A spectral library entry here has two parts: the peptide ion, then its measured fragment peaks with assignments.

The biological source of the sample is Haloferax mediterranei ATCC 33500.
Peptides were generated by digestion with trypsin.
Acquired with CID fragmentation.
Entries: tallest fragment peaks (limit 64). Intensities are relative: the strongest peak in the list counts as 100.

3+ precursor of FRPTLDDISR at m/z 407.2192
[
peak 70.064 / 41 [immonium P]
peak 84.043 / 6
peak 86.095 / 100 [immonium L/I]
peak 86.324 / 5
peak 87.054 / 12
peak 87.098 / 8 [immonium L/I M+1]
peak 102.092 / 8
peak 120.080 / 24 [immonium F]
peak 121.082 / 6 [immonium F M+1]
peak 130.059 / 13
peak 140.104 / 10
peak 171.110 / 23
peak 175.118 / 14 [y1]
peak 176.105 / 9
peak 188.064 / 4
peak 191.080 / 5
peak 201.135 / 6
peak 203.097 / 14
peak 227.168 / 18
peak 229.136 / 6
peak 237.642 / 5
peak 242.637 / 27 [b4-H2O++]
peak 245.120 / 9 [y2-NH3]
peak 250.118 / 28
peak 252.640 / 7
peak 262.149 / 51 [y2]
peak 268.667 / 10
peak 272.069 / 7
peak 272.166 / 17
peak 285.178 / 5
peak 287.147 / 18 [b2-NH3]
peak 292.670 / 11
peak 294.180 / 15
peak 303.146 / 6 [y5++]
peak 304.174 / 16 [b2]
peak 308.184 / 10 [b5++]
peak 321.178 / 9
peak 332.165 / 6
peak 344.176 / 7
peak 368.190 / 12
peak 375.232 / 12 [y3]
peak 384.707 / 15
peak 390.184 / 9
peak 423.230 / 16
peak 427.212 / 7 [int PTLD]
peak 432.205 / 15
peak 468.295 / 6
peak 484.271 / 11
peak 485.274 / 16
peak 490.259 / 23 [y4]
peak 491.258 / 25
peak 502.275 / 21 [b4]
peak 503.286 / 5
peak 504.273 / 6
peak 536.320 / 17
peak 587.273 / 6 [y5-H2O]
peak 587.364 / 13
peak 605.289 / 47 [y5]
peak 615.345 / 8
peak 616.362 / 11
peak 617.302 / 12
peak 718.364 / 11 [y6]
peak 730.383 / 8 [b6]
peak 845.413 / 17 [b7]
]
Confidence in the match: 0.99